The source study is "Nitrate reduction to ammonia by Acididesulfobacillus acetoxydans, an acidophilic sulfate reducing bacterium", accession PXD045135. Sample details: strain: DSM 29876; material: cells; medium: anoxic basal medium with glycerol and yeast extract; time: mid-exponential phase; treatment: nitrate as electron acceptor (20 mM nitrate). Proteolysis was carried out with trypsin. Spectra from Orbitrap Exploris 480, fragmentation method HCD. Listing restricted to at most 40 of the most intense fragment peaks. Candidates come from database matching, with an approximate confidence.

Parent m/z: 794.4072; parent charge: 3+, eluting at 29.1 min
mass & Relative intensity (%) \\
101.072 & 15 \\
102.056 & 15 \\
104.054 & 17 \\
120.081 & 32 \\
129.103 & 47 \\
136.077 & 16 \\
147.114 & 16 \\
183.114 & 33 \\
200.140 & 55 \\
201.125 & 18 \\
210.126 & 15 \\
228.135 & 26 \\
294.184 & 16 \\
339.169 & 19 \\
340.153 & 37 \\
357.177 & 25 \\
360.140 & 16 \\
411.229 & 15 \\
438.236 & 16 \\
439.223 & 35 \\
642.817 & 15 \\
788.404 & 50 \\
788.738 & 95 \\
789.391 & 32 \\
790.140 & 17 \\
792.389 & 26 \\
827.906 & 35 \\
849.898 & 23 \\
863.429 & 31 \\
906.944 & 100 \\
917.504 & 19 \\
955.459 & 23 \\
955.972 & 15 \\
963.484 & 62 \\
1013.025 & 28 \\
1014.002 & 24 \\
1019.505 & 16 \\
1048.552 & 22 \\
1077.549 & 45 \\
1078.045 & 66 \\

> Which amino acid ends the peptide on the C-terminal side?
Lysine, symbol K.

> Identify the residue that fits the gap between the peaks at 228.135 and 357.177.
The spacing of 129.042 matches glutamate (E), whose residue mass is 129.043.

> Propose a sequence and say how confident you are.
#1 QVEVLSAAGLEHQHEGLASMFK, confident

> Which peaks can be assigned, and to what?
a1 101.07
immonium E 102.06
immonium M 104.05
immonium F 120.08
y1-H2O 129.10
y1 147.11
int(LS-H2O) 183.11
a2 200.14
int(LS) 201.13
b2-H2O 210.13
b2 228.14
y2 294.18
b3-H2O 339.17
b3-NH3 340.15
b3 357.18
b4-H2O 438.24
b4-NH3 439.22
y11 2+ 642.82
precursor-H2O 3+ 788.40
precursor-NH3 3+ 788.74
y14 2+ 792.39
y15 2+ 827.91
y16 2+ 863.43
y17 2+ 906.94
y18 2+ 963.48
y19 2+ 1013.03
y9 1019.51
y20 2+ 1077.55
y20 2+ isotope 1078.05

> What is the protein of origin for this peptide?
Dinitrogenase iron-molybdenum cofactor (DEACI_1028, A0A8S0Y279), residues 37 to 58.

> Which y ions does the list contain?
y1, y2, y9, y11, y14, y15, y16, y17, y18, y19 and y20.